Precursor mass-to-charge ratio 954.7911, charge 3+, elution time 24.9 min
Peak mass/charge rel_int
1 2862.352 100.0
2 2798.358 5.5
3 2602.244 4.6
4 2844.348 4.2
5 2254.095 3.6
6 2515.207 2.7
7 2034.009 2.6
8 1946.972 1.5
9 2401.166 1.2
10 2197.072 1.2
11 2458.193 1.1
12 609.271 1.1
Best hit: M[Oxidation]LSGGFGYSPFLSITDGNM[Oxidation]PATRPASR (confidence 90%)
Modifications: oxidation on M1 and oxidation on M19 | Formula: C124H192N34O40S2 | Precursor error: +1.3 ppm | Matched intensity: 93% | Backbone bonds with an ion: 8 of 26 | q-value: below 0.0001 | Protein: Myeloid leukemia factor 2 (Mlf2, Q99KX1) | Location: 30-56 | Organism: Mus musculus | Measured neutral mass: 2861.351 Da | Order not shown by the fragments: M1-L2, P10-R27
Peak assignments: [(2862.352, "parent"), (2602.244, "y_25"), (2254.095, "y_21"), (2515.207, "y_24"), (2034.009, "y_19"), (1946.972, "y_18"), (2401.166, "y_22"), (2197.072, "y_20"), (2458.193, "y_23"), (609.271, "b_6")]

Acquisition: The sample is from Mus musculus. Recorded for this sample: extract: BONCAT-labelled protein enrichment (DBCO beads). The sample was digested using trypsin. For these measurements the instrument was timsTOF Pro.